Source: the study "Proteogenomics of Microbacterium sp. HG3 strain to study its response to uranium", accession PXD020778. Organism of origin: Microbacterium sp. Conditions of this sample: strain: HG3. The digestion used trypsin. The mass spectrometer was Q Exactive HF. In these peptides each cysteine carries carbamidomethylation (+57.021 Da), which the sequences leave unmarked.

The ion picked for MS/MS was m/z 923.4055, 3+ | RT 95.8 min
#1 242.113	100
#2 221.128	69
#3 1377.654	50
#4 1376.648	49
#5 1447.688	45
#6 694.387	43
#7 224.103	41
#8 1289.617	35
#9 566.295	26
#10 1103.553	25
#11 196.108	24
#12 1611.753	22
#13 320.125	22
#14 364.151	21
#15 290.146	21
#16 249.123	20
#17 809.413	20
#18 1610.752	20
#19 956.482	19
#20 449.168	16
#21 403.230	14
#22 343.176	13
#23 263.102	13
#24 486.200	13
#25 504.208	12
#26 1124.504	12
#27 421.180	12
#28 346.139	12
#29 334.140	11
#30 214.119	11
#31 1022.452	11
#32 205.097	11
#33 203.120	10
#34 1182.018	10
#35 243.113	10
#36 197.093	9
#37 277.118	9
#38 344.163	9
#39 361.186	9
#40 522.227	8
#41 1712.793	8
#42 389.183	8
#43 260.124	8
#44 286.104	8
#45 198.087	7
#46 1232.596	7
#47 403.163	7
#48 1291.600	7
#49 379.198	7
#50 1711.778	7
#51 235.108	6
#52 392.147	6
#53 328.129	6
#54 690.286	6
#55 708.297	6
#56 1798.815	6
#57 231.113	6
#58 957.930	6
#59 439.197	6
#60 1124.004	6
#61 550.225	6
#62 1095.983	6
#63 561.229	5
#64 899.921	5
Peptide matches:
* GTTFDGFEDSTYASGEFFDKYIDR: secure, 99%
Theoretical neutral mass: 2767.1926 Da | Precursor error: +0.8 ppm | Backbone bonds with an ion: 16 of 23 | Precursor neutral mass: 2767.195 Da
Peak labels: int. GF at 205.097, int. TF-28 at 221.128, int. TF-18 at 231.113, int. YA at 235.108, b3-18 at 242.113, int. TF at 249.123, b3 at 260.124, int. FD at 263.102, int. FE at 277.118, y2 at 290.146, int. FDG at 320.125, int. GFE at 334.140, int. TFD-18 at 346.139, int. TFD at 364.151, b4-18 at 389.183, int. FED at 392.147, y3 at 403.230, int. DGFE at 449.168, b5-18 at 504.208, b5 at 522.227, b6-18 at 561.229, y4 at 566.295, y5 at 694.387, b7-18 at 708.297, y6 at 809.413, y15(2+) at 899.921, y7 at 956.482, y8 at 1103.553, y19(2+) at 1124.004, y19(2+) iso1 at 1124.504, y9 at 1232.596, y10 at 1289.617, y11 at 1376.648, y11 iso1 at 1377.654, y12 at 1447.688, y13 at 1610.752, y13 iso1 at 1611.753, y14 at 1711.778, y14 iso1 at 1712.793, y15 at 1798.815